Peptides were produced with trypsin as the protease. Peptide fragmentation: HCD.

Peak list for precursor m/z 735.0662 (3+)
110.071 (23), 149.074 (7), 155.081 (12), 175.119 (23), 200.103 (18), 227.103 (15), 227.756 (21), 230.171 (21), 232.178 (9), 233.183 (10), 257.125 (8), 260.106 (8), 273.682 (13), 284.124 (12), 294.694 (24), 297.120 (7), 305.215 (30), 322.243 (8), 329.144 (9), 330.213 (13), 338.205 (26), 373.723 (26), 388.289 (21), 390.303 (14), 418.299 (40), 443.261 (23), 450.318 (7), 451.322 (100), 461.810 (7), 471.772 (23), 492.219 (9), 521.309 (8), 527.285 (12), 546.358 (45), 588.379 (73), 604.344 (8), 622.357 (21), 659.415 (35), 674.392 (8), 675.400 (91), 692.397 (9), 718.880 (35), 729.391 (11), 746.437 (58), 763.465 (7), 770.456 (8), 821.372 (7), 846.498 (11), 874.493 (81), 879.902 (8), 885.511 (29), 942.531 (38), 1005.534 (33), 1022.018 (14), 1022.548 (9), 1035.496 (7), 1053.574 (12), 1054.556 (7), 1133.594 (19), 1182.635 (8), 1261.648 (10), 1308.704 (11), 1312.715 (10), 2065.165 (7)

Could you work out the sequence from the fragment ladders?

The precursor, m/z 735.0662 with charge state 3+, has neutral mass 2202.177 Da.

y series, read from the C-terminus, starting from water plus a proton (19.018):
y1 451.322: +432.304 = K(+304.21)
y2 588.379: +137.057 = H
y3 659.415: +71.036 = A
y5 885.511: +226.096 = possibly E + P (order not shown)
y6 942.531: +57.020 = G
Mass difference, last y ion to MH+: 1260.65 = residues not identified by this step

Here is the b series, read from the N-terminus and starting from a proton (1.007):
b1 418.299: +417.292 = L/I with the terminal +304.21
b2 546.358: +128.059 = Q
b3 675.400: +129.042 = E
b4 746.437: +71.037 = A
b5 874.493: +128.056 = Q
b6 1005.534: +131.041 = M
b7 1133.594: +128.060 = Q
b8 1261.648: +128.054 = Q

Putting the steps together: (tmtpro)-LQEAQMQQG(226.096 Da)AHK(tmtpro). This is not a full sequence. Any L could be I.

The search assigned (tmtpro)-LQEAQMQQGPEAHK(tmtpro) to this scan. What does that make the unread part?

226.096: PE, 226.095 by calculation
Whole peptide: calculated 2202.171 Da, measured 2202.177.

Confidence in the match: 0.99
Annotation:
110.071 H immonium
155.081 int GP
200.103 int AQ
227.103 int PE
257.125 int QQ
260.106 int QM
284.124 int GPE
294.694 y2++
305.215 tag ion
329.144 int QEA
330.213 y3++
390.303 a1
418.299 b1
443.261 y5++
451.322 y1
471.772 y6++
527.285 y7-NH3++
546.358 b2
588.379 y2
659.415 y3
675.400 b3
746.437 b4
770.456 y4-H2O
846.498 a5
874.493 b5
885.511 y5
942.531 y6
1005.534 b6
1053.574 y7-NH3
1133.594 b7
1261.648 b8